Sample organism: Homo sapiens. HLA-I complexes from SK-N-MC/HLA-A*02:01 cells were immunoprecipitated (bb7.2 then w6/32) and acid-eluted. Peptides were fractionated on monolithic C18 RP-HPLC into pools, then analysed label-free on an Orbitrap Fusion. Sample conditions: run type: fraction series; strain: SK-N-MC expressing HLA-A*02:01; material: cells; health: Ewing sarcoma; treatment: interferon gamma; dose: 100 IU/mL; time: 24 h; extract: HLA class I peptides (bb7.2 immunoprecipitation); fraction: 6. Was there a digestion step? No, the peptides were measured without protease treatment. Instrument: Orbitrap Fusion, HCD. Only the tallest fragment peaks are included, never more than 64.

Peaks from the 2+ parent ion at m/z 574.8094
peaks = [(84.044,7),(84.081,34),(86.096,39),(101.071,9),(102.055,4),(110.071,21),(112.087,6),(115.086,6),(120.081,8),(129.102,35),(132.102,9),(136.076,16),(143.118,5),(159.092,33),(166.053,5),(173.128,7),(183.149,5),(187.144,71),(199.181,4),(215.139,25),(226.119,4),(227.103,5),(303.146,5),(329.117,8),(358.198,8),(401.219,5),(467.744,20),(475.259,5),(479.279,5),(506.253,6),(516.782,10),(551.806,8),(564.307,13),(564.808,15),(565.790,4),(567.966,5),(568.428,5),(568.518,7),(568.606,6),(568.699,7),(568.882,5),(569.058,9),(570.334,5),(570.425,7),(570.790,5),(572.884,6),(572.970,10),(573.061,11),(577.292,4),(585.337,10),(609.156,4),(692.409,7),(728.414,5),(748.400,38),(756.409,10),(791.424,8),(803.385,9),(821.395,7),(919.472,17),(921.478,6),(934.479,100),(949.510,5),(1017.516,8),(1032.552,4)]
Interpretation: TLWYRAPEL (prob. 0.60); TLWYRAPEI (prob. 0.35)
These differ only by I and L, which have the same mass.
Fragment assignments (top candidate): {"84.044": "immonium E-H2O", "86.096": "immonium L/I", "102.055": "immonium E", "112.087": "immonium R-NH3", "132.102": "y1", "136.076": "immonium Y", "159.092": "immonium W", "187.144": "a2", "215.139": "b2", "227.103": "internal PE", "358.198": "y3", "401.219": "b3", "467.744": "y7++", "506.253": "internal WYR", "577.292": "internal WYRA", "585.337": "y5", "748.400": "y6", "791.424": "b6", "934.479": "y7", "1017.516": "b8"}